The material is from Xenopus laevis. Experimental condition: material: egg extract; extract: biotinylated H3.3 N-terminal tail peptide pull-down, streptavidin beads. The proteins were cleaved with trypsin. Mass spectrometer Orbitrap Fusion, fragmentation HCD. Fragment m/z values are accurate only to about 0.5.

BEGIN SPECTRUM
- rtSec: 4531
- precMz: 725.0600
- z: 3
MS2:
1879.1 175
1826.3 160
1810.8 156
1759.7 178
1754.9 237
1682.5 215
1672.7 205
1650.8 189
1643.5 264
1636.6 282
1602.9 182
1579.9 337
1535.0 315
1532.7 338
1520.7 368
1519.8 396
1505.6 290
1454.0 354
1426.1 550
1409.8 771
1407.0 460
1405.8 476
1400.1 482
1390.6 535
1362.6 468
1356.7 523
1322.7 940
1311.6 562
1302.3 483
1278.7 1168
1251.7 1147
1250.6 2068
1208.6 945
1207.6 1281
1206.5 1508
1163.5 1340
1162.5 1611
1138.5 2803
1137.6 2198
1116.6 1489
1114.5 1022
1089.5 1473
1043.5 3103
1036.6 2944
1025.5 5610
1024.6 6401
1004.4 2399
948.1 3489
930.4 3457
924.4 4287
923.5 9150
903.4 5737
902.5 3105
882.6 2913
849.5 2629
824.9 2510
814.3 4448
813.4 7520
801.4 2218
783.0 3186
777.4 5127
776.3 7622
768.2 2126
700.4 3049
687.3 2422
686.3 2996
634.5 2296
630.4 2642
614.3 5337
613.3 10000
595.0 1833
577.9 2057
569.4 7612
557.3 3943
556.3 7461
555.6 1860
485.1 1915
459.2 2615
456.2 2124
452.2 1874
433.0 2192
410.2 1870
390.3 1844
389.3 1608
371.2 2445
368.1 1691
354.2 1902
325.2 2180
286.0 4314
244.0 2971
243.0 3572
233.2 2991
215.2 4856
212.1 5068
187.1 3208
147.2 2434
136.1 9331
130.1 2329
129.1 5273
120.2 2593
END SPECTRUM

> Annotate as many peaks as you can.
613.3 [y7], 136.1 [Y immonium], 923.5 [y9], 776.3 [y8], 569.4 [b11(2+)], 813.4 [b8], 556.3 [y6], 1024.6 [b10], 614.3 [y7 isotope], 129.1 [y1-H2O], 814.3 [b8 isotope], 924.4 [y9 isotope], 187.1 [y2-NH3], 700.4 [b7], 1036.6 [y10], 459.2 [y5], 120.2 [F immonium], 147.2 [y1], 1137.6 [b11], 1250.6 [b12], 1251.7 [b12 isotope]

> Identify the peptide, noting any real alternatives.
KSLQGADLPNLLFYGPPGTGK - near certain

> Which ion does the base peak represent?
It is y7 at m/z 613.3: the last 7 residues (GPPGTGK), charge 1+.